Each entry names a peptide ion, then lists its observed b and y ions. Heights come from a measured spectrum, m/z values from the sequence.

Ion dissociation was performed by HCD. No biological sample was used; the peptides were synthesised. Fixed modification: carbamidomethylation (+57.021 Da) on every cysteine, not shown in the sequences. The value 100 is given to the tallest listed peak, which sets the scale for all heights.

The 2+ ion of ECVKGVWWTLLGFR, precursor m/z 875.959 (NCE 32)
175.119;8 = y(1)
290.081;42 = b(2)
322.187;2 = y(2)
379.209;15 = y(3)
389.149;14 = b(3)
492.293;11 = y(4)
517.244;2 = b(4)
574.265;13 = b(5)
605.377;8 = y(5)
630.316;1 = b(10)++
673.334;14 = b(6)
681.888;31 = y(11)++
706.425;20 = y(6)
731.422;7 = y(12)++
811.437;9 = y(13)++
859.413;3 = b(7)
892.504;37 = y(7)
1045.492;2 = b(8)
1078.583;78 = y(8)
1177.652;20 = y(9)
1234.673;100 = y(10)
1259.624;1 = b(10)
1362.768;26 = y(11)
1372.708;1 = b(11)
1461.837;8 = y(12)

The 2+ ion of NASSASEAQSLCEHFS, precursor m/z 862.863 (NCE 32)
186.087;100 = b(2)
253.118;6 = y(2)
273.119;20 = b(3)
360.151;7 = b(4)
390.177;54 = y(3)
431.188;7 = b(5)
518.221;6 = b(6)
519.220;18 = y(4)
647.263;3 = b(7)
679.250;55 = y(5)
718.300;5 = b(8)
792.334;26 = y(6)
879.367;65 = y(7)
1007.425;21 = y(8)
1078.462;53 = y(9)
1207.505;21 = y(10)
1294.537;50 = y(11)
1365.574;22 = y(12)
1452.606;23 = y(13)
1539.638;17 = y(14)

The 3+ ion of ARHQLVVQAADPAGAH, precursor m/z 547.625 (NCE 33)
156.077;100 = y(1)
226.616;6 = y(5)++
227.114;25 = y(2)
247.135;21 = b(4)++
284.130;10 = y(6)++
284.135;10 = y(3)
303.677;35 = b(5)++
353.211;26 = b(6)++
355.167;4 = y(8)++
355.172;4 = y(4)
365.204;5 = b(3)
402.746;10 = b(7)++
452.225;53 = y(5)
466.775;14 = b(8)++
493.263;11 = b(4)
502.293;8 = b(9)++
567.252;7 = y(6)
606.347;19 = b(5)
638.289;8 = y(7)
705.415;21 = b(6)
709.326;15 = y(8)
804.484;12 = b(7)
837.385;5 = y(9)
936.453;4 = y(10)

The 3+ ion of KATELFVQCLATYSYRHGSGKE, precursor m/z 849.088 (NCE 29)
148.060;54 = y(1)
200.139;60 = b(2)
301.187;14 = b(3)
333.177;13 = y(3)
430.230;23 = b(4)
459.258;12 = b(8)++
467.230;17 = y(8)++
477.230;39 = y(5)
510.746;15 = y(9)++
539.273;33 = b(9)++
543.314;55 = b(5)
592.278;16 = y(10)++
614.289;35 = y(6)
642.802;42 = y(11)++
678.321;28 = y(12)++
690.382;59 = b(6)
770.390;31 = y(7)
789.451;59 = b(7)
814.878;27 = y(14)++
878.907;54 = y(15)++
917.509;33 = b(8)
928.441;91 = y(16)++
933.454;28 = y(8)
966.488;16 = b(16)++
1001.976;100 = y(17)++
1020.486;94 = y(9)
1058.518;83 = y(18)++
1077.540;37 = b(9)
1123.039;30 = y(19)++
1173.563;91 = y(20)++
1183.549;54 = y(10)
1209.081;67 = y(21)++
1284.597;63 = y(11)
1355.634;33 = y(12)

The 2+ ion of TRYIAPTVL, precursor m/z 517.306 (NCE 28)
132.102;30 = y(1)
231.170;28 = y(2)
258.156;2 = b(2)
303.174;4 = b(5)++
332.218;1 = y(3)
351.700;11 = b(6)++
402.224;12 = b(7)++
421.219;2 = b(3)
429.271;24 = y(4)
451.758;6 = b(8)++
500.308;4 = y(5)
534.303;17 = b(4)
605.341;76 = b(5)
702.393;1 = b(6)
776.455;3 = y(7)
803.441;100 = b(7)
902.509;41 = b(8)

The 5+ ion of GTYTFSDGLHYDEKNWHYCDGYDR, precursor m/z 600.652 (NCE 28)
159.076;26 = b(2)
175.119;12 = y(1)
290.146;3 = y(2)
322.140;2 = b(3)
393.148;1 = y(6)++
423.187;4 = b(4)
453.209;3 = y(3)
474.679;2 = y(7)++
510.231;18 = y(4)
543.209;9 = y(8)++
548.228;17 = y(12)+++
625.258;9 = y(5)
636.249;4 = y(9)++
640.925;3 = y(14)+++
657.288;2 = b(6)
686.611;15 = y(15)+++
693.270;8 = y(10)++
743.313;15 = y(17)+++
757.318;3 = y(11)++
781.656;22 = y(18)+++
785.288;9 = y(6)
810.666;100 = y(19)+++
821.839;2 = y(12)++
859.689;54 = y(20)+++
879.352;6 = y(13)++
893.372;16 = y(21)+++
948.352;9 = y(7)
960.884;9 = y(14)++
1029.413;4 = y(15)++
1085.411;3 = y(8)

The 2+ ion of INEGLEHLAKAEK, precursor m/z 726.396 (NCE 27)
147.113;17 = y(1)
228.134;30 = b(2)
276.155;19 = y(2)
347.193;28 = y(3)
357.177;10 = b(3)
414.198;9 = b(4)
475.287;21 = y(4)
546.325;25 = y(5)
548.311;33 = y(10)++
553.304;7 = b(10)++
588.822;8 = b(11)++
612.833;44 = y(11)++
653.344;45 = b(12)++
659.409;8 = y(6)
669.854;100 = y(12)++
793.384;19 = b(7)
796.468;47 = y(7)
906.468;20 = b(8)
925.510;50 = y(8)
977.505;29 = b(9)
1095.616;41 = y(10)
1105.600;12 = b(10)
1176.637;7 = b(11)
1224.658;26 = y(11)
1305.680;20 = b(12)

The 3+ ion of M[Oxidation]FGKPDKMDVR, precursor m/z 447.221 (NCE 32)
175.119;16 = y(1)
274.187;100 = y(2)
295.111;2 = b(2)
324.679;6 = y(5)++
389.214;18 = y(3)
430.718;23 = y(7)++
494.766;2 = y(8)++
520.255;20 = y(4)
523.277;9 = y(9)++
596.811;8 = y(10)++
648.350;15 = y(5)
763.377;7 = y(6)
820.402;1 = b(7)
860.429;25 = y(7)

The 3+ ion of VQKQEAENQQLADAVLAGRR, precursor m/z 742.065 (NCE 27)
175.119;4 = y(1)
228.134;60 = b(2)
230.143;1 = y(4)++
356.229;10 = b(3)
371.738;18 = y(7)++
388.242;1 = y(3)
429.251;3 = y(8)++
459.279;1 = y(4)
464.770;2 = y(9)++
484.288;17 = b(4)
521.312;2 = y(10)++
572.363;1 = y(5)
585.341;3 = y(11)++
613.330;7 = b(5)
648.831;1 = b(11)++
649.370;3 = y(12)++
684.367;4 = b(6)
706.392;16 = y(13)++
770.913;20 = y(14)++
777.381;1 = b(14)++
806.432;48 = y(15)++
813.410;2 = b(7)
857.495;1 = y(8)
870.953;61 = y(16)++
927.453;9 = b(8)
934.982;100 = y(17)++
999.030;83 = y(18)++
1025.537;2 = b(19)++
1482.718;2 = b(13)